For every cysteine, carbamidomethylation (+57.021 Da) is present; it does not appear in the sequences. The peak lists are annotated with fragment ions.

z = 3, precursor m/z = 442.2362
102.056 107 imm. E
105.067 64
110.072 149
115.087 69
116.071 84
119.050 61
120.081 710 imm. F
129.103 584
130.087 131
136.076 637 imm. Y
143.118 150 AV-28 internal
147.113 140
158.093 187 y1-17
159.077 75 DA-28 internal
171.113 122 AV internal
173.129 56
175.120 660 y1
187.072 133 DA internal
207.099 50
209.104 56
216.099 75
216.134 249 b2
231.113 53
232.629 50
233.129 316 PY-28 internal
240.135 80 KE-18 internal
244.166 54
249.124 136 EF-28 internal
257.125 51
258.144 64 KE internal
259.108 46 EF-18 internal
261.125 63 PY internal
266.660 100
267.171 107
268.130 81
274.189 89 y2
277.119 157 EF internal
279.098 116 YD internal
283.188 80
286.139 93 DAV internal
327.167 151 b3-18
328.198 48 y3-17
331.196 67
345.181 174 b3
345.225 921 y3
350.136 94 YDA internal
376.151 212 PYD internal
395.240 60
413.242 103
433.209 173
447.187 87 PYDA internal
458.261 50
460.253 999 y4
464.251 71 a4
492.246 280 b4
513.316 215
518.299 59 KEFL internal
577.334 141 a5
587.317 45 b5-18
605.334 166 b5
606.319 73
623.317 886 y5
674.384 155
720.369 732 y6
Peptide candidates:
1. SKEFLPYDAVR (confidence 0.99)
Mods: none
Theoretical neutral mass: 1323.6823 Da
Precursor mass error: +3.4 ppm
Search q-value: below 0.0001
Protein match: Phosphoribosyltransferase domain-containing protein (HMPREF9195_02090, A0AA87TE91)
Residues: 2-12
Observed mass: 1323.687 Da

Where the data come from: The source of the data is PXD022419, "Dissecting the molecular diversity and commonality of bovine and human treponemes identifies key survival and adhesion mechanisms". Conditions of this sample: material: cell pellet. The protease here was trypsin. MS used: Q Exactive.